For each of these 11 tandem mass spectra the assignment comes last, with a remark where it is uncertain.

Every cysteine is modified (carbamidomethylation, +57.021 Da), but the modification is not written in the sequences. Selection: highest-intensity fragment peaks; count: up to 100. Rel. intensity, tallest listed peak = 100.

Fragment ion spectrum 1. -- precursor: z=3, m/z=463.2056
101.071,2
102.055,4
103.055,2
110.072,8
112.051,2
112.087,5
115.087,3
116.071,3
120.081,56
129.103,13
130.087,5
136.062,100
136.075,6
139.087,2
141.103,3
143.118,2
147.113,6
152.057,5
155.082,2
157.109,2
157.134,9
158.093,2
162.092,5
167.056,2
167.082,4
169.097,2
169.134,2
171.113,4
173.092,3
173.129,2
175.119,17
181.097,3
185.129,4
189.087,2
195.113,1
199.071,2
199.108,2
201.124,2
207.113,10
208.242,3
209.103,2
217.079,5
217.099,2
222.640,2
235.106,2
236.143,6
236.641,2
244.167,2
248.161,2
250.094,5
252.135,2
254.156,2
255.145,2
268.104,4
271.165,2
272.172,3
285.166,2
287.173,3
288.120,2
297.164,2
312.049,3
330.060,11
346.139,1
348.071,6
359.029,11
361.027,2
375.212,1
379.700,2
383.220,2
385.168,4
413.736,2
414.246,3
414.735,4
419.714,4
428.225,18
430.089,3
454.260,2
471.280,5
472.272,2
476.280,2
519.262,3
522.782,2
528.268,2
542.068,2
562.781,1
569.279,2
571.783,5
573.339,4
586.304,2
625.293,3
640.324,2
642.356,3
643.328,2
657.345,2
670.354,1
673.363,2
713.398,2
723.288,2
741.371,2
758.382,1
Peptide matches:
1. FSEAPTADAS[Phospho]RR [firm]
Mass error: +1.5 ppm
Interpreted peaks:
mz,ion
175.12,y1+
385.17,y10+++
235.11,b2+
157.11,y1-H2O+
158.09,y1-NH3+
471.28,y4-H3PO4+
236.14,y4-H3PO4++
586.30,y5-H3PO4+
657.35,y6-H3PO4+
758.38,y7-H3PO4+
379.70,y7-H3PO4++
428.23,y8-H3PO4++
528.27,y10-H3PO4++
571.78,y11-H3PO4++
217.10,b2-H2O+
346.14,b3-H2O+
207.11,a2+
288.12,internal SEA
102.06,Imm-E
112.09,Imm-R-NH3
120.08,Imm-F
236.64,y4-H3PO4++ 13C

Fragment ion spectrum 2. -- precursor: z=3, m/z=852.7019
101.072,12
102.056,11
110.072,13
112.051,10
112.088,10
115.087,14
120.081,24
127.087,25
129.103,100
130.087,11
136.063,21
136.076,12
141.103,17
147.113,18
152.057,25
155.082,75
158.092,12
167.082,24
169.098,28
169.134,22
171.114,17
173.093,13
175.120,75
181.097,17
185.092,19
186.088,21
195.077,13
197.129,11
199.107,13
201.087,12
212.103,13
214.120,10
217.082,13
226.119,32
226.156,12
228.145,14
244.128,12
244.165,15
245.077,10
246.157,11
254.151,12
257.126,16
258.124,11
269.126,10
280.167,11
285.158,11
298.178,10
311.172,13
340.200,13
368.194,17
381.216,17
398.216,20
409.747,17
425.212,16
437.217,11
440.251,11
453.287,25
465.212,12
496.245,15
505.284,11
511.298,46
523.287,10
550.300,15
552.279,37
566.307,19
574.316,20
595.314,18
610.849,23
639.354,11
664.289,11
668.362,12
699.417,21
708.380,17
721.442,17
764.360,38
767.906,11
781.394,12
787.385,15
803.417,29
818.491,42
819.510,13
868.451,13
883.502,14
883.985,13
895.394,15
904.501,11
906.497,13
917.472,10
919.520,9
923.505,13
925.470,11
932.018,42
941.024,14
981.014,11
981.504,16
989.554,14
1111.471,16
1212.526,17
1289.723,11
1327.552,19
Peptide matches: no peptide assigned

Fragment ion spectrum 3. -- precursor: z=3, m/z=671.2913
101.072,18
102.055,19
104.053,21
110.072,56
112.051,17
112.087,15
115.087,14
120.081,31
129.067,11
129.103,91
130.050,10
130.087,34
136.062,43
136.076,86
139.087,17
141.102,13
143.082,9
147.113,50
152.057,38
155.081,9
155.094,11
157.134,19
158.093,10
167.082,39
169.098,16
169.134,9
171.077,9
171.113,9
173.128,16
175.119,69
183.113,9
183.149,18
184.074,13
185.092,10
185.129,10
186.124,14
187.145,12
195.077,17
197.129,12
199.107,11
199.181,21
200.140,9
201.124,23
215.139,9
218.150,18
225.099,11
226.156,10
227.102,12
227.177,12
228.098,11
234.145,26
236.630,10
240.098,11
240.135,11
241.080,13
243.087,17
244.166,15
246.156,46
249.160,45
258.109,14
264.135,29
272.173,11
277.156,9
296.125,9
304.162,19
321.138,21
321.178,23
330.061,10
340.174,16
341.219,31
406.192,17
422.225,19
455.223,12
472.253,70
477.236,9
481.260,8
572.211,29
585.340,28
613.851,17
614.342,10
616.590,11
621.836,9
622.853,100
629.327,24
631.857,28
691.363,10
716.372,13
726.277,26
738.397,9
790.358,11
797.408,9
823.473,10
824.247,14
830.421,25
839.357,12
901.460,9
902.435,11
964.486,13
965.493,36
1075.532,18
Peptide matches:
1. HSYDS[Phospho]PGISSANMLPEAR [good]
2. HS[Phospho]YDSPGISSANMLPEAR [speculative]
These differ only in where the modification sits.
Mass error: +0.7 ppm
Interpreted peaks (best match):
mz,ion
175.12,y1+
246.16,y2+
472.25,y4+
236.63,y4++
585.34,y5+
716.37,y6+
830.42,y7+
901.46,y8+
1075.53,y10+
225.10,b2+
158.09,y1-NH3+
455.22,y4-NH3+
572.21,b5-H3PO4+
102.06,Imm-E
104.05,Imm-M
110.07,Imm-H
112.09,Imm-R-NH3
136.08,Imm-Y

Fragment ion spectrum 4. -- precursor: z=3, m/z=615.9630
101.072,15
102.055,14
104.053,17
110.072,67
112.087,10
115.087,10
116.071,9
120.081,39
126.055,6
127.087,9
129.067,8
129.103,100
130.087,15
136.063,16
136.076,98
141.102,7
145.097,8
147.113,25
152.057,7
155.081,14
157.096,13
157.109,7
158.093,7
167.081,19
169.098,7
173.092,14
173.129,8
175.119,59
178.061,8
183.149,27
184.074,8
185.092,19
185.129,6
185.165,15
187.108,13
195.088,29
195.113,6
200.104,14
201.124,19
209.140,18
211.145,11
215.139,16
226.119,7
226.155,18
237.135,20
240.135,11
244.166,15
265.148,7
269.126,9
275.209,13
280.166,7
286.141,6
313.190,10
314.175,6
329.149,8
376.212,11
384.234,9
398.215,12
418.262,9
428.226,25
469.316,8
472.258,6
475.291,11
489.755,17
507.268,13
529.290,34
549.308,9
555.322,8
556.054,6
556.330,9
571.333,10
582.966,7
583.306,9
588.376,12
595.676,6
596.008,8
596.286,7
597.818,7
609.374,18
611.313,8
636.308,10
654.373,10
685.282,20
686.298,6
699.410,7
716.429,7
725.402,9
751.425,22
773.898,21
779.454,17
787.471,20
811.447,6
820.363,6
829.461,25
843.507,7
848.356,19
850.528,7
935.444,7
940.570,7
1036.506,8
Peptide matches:
1. HVSYS[Phospho]EYLAQLAEKK [tentative]
2. HVS[Phospho]YSEYLAQLAEKK [tentative]
3. HVSYSEY[Phospho]LAQLAEKK [speculative]
These differ only in where the modification sits.
Interpreted peaks (best match):
mz,ion
147.11,y1+
275.21,y2+
475.29,y4+
588.38,y5+
716.43,y6+
787.47,y7+
237.14,b2+
686.30,b11++
129.10,y1-H2O+
130.09,y1-NH3+
699.41,y6-NH3+
685.28,b6-H3PO4+
848.36,b7-H3PO4+
209.14,a2+
583.31,parent-H3PO4+++
313.19,internal LAQ
314.18,internal LAE
101.07,Imm-Q
102.06,Imm-E
110.07,Imm-H
136.08,Imm-Y

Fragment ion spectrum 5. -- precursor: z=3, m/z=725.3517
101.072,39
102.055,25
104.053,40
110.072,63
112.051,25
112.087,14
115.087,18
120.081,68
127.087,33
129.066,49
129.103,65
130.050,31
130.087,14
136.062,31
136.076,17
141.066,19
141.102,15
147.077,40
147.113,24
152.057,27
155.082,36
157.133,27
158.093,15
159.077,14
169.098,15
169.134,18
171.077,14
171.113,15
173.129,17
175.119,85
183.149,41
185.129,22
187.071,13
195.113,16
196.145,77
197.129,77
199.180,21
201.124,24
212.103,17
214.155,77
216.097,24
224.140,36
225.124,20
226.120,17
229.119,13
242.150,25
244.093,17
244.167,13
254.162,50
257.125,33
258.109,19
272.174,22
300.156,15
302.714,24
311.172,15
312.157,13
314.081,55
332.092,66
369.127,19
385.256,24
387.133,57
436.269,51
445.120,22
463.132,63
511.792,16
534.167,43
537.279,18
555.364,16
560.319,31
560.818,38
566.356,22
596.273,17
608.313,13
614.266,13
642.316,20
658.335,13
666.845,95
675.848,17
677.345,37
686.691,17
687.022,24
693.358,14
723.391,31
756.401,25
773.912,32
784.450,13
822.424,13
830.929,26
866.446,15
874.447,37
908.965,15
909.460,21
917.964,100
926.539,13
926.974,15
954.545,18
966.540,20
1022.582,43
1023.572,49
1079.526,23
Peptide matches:
1. QLSSNTLPRPASFS[Phospho]ASAFGR [good]
Mass error: +0.7 ppm
Interpreted peaks:
mz,ion
175.12,y1+
537.28,y5+
608.31,y6+
242.15,b2+
158.09,y1-NH3+
677.35,y7-H3PO4+
1079.53,y11-H3PO4+
666.85,y13-H3PO4++
723.39,y14-H3PO4++
773.91,y15-H3PO4++
830.93,y16-H3PO4++
874.45,y17-H3PO4++
917.96,y18-H3PO4++
224.14,b2-H2O+
225.12,b2-NH3+
311.17,b3-H2O+
312.16,b3-NH3+
614.27,b6-NH3+
101.07,a1+
214.16,a2+
112.09,Imm-R-NH3
120.08,Imm-F

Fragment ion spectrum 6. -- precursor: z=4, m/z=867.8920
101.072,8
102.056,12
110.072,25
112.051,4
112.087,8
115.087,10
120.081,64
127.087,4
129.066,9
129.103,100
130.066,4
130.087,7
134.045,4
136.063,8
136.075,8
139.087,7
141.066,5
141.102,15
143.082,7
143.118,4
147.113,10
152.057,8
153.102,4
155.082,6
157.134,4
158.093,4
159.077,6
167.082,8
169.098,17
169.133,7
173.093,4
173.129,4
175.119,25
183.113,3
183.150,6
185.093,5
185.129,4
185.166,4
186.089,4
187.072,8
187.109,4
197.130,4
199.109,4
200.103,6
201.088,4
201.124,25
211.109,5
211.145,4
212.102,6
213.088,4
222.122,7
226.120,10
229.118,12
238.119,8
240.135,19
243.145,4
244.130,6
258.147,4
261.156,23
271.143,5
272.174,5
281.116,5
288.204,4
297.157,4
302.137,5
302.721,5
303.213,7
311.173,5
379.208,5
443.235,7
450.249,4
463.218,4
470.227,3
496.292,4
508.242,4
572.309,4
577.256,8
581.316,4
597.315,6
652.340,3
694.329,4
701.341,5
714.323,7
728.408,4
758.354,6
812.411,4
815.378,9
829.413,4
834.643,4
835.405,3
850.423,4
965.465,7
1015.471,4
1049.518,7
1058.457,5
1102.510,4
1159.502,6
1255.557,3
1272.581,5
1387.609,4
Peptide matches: unknown

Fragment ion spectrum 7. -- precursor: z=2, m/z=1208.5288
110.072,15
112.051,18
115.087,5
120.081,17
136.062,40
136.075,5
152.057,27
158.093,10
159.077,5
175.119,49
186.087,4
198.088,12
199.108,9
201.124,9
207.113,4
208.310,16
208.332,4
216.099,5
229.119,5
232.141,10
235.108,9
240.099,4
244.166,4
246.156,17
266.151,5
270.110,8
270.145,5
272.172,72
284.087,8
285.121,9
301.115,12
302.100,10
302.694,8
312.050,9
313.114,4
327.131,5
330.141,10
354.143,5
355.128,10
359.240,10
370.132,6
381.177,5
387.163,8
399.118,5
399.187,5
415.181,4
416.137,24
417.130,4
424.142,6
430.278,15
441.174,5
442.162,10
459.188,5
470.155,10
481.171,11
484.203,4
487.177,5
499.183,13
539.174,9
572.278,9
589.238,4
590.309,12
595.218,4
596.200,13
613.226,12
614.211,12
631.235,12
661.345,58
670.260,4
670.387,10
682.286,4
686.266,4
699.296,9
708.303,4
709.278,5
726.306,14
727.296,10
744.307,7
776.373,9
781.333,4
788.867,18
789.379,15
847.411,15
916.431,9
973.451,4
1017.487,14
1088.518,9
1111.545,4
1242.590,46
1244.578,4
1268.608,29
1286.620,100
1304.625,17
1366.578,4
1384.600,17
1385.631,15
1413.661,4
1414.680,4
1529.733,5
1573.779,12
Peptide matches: not identified

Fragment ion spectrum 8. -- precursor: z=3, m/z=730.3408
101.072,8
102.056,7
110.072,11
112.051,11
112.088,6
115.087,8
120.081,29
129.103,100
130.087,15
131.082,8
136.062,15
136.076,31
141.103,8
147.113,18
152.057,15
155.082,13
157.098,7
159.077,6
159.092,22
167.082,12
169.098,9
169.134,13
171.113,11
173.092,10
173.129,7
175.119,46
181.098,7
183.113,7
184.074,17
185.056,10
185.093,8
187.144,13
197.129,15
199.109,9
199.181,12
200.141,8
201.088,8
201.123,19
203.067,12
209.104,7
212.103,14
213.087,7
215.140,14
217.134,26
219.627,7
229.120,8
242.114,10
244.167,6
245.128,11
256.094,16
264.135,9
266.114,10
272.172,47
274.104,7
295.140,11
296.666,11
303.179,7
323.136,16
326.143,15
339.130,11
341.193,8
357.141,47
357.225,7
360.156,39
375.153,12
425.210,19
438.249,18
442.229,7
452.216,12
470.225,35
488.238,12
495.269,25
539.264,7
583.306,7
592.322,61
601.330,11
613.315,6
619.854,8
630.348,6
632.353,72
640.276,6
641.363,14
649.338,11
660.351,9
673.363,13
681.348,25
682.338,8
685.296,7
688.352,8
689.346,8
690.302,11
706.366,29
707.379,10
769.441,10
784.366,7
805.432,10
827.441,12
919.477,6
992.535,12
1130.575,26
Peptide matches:
1. DSATLIPFDPNNVNPGPPS[Phospho]R via the M+1 peak [firm]
Interpreted peaks:
mz,ion
175.12,y1+
690.30,y6+
452.22,y8++
203.07,b2+
274.10,b3+
375.15,b4+
488.24,b5+
601.33,b6+
341.19,y3-H3PO4+
438.25,y4-H3PO4+
219.63,y4-H3PO4++
495.27,y5-H3PO4+
592.32,y6-H3PO4+
296.67,y6-H3PO4++
706.37,y7-H3PO4+
805.43,y8-H3PO4+
919.48,y9-H3PO4+
1130.58,y11-H3PO4+
185.06,b2-H2O+
256.09,b3-H2O+
357.14,b4-H2O+
470.23,b5-H2O+
583.31,b6-H2O+
827.44,b8-H2O+
326.14,internal PNN
360.16,internal PFD
425.21,internal PNNV
539.26,internal PNNVN
685.30,internal PFDPNN
112.09,Imm-R-NH3
120.08,Imm-F
707.38,y7-H3PO4+ 13C

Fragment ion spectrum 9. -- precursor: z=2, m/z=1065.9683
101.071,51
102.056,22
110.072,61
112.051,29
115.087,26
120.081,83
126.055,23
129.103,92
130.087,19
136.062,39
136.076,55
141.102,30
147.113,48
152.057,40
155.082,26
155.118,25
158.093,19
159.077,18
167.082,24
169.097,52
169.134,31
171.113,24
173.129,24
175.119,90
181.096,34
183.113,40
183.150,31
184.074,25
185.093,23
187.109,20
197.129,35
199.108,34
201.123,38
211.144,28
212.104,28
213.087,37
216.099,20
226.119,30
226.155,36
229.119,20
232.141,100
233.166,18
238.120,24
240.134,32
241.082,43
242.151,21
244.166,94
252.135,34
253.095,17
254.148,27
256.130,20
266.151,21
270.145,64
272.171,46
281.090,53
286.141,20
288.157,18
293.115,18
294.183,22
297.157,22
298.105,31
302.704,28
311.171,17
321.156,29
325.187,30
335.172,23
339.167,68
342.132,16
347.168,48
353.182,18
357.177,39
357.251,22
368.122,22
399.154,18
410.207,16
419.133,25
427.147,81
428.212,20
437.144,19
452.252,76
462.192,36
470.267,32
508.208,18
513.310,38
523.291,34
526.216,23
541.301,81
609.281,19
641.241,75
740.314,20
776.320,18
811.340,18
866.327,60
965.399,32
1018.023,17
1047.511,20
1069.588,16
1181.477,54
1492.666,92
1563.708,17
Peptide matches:
1. SISS[Phospho]LAPTISEVGTMDDDGR [tentative]
2. S[Phospho]ISSLAPTISEVGTMDDDGR [speculative]
3. SIS[Phospho]SLAPTISEVGTMDDDGR [speculative]
These differ only in where the modification sits.
Interpreted peaks (best match):
mz,ion
175.12,y1+
232.14,y2+
347.17,y3+
462.19,y4+
866.33,y8+
965.40,y9+
1181.48,y11+
1492.67,y14+
1563.71,y15+
201.12,b2+
288.16,b3+
158.09,y1-NH3+
183.11,b2-H2O+
270.15,b3-H2O+
357.18,b4-H3PO4+
437.14,b4-H2O+
470.27,b5-H3PO4+
541.30,b6-H3PO4+
173.13,a2+
286.14,internal EVG
368.12,internal ISS[Phospho]
102.06,Imm-E

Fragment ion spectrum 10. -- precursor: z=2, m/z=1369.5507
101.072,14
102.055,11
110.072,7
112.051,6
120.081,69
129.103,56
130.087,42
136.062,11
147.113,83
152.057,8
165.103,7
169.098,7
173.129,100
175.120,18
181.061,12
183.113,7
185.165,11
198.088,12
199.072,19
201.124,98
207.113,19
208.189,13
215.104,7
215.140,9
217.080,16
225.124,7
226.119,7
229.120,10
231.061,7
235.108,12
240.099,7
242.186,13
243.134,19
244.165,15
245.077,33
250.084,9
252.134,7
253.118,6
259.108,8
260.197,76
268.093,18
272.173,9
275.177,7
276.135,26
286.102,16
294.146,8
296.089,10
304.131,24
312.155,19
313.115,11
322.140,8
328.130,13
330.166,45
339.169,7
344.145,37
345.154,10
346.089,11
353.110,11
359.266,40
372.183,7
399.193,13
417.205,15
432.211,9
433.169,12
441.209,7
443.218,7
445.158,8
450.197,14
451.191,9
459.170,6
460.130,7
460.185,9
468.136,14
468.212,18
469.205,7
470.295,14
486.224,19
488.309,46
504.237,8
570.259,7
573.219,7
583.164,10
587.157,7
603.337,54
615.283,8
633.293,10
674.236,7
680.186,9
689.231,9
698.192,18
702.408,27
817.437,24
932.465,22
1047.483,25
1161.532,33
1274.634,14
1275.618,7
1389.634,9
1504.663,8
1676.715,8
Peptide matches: none found

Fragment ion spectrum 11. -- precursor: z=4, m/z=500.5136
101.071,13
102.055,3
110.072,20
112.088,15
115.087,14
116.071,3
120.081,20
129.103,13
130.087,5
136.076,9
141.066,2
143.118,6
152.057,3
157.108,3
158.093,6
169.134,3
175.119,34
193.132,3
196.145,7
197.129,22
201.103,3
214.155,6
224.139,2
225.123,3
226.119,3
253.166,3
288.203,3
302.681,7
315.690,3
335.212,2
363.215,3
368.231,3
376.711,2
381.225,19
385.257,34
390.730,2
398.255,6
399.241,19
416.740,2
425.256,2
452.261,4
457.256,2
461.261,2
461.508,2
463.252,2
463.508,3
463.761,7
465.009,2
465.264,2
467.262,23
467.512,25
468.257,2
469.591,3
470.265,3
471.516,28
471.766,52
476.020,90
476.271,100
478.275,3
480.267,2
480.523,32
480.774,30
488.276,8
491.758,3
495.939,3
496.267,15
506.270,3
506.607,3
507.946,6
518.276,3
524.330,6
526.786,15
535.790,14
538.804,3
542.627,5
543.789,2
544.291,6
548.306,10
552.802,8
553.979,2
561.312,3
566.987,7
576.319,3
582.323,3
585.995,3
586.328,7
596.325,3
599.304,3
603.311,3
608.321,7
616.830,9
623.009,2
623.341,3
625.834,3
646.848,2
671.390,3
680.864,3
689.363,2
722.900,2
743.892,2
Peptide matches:
1. QLRPPTRGS[Phospho]EQQRPLR [fair]
2. QLRPPT[Phospho]RGSEQQRPLR [speculative]
These differ only in where the modification sits.
Interpreted peaks (best match):
mz,ion
175.12,y1+
288.20,y2+
385.26,y3+
193.13,y3++
335.21,y5++
399.24,y6++
463.76,y7++
398.26,b3+
425.26,b7++
157.11,y1-H2O+
158.09,y1-NH3+
368.23,y3-NH3+
524.33,y4-NH3+
390.73,y6-NH3++
526.79,y9-H3PO4++
224.14,b2-H2O+
225.12,b2-NH3+
381.23,b3-NH3+
478.28,b4-NH3+
416.74,b7-NH3++
488.28,b9-H3PO4++
552.80,b10-H3PO4++
616.83,b11-H3PO4++
680.86,b12-H3PO4++
101.07,a1+
214.16,a2+
476.02,parent-H3PO4++++
452.26,internal RPPT
102.06,Imm-E
112.09,Imm-R-NH3
476.27,parent-H3PO4++++ 13C

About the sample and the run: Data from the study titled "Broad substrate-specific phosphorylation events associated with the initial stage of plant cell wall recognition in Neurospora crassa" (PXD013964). Species sampled: Neurospora crassa. What were the spectra measured on? Q Exactive.